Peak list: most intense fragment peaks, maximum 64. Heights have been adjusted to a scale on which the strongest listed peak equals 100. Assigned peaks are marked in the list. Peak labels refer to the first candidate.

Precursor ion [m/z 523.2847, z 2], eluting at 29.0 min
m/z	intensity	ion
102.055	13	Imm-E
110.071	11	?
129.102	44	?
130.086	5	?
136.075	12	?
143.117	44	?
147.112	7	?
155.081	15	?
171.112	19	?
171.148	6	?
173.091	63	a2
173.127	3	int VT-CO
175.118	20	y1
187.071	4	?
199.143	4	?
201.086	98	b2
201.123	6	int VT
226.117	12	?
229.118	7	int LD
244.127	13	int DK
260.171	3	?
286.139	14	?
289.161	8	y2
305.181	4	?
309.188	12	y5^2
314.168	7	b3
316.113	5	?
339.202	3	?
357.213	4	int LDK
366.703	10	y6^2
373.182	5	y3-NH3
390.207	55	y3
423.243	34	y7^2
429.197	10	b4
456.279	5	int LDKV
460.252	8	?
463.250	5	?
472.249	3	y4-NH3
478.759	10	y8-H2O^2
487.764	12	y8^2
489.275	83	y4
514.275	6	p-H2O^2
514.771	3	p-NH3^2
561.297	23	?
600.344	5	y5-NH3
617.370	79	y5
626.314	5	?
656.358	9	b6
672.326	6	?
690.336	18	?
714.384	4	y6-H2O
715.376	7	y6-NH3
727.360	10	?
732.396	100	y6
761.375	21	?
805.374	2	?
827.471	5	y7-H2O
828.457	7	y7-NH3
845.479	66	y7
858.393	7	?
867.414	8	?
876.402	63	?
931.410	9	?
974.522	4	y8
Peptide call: AELDKVTNR
How sure: 99%
Modifications: none
Formula: C43H76N14O16
Theoretical neutral mass: 1044.5564 Da
Precursor error: -1.5 ppm
Bonds covered: 8 of 8
Source protein: Periplasmic linker protein, putative (VC_1756, Q9KR86)

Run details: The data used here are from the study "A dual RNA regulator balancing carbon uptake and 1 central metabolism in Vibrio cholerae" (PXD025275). Material from Vibrio cholerae O1 biovar El Tor str. N16961 was analysed. Anti-FLAG co-immunoprecipitation from mid-log LB cultures; SP3 cleanup, reduction, alkylation, trypsin digestion; nanoLC on Acclaim PepMap C18 (50 cm) coupled to Q Exactive Plus; Proteome Discoverer SequestHT search. Cleaved with trypsin. MS2 spectra: HCD, acquired on Q Exactive Plus.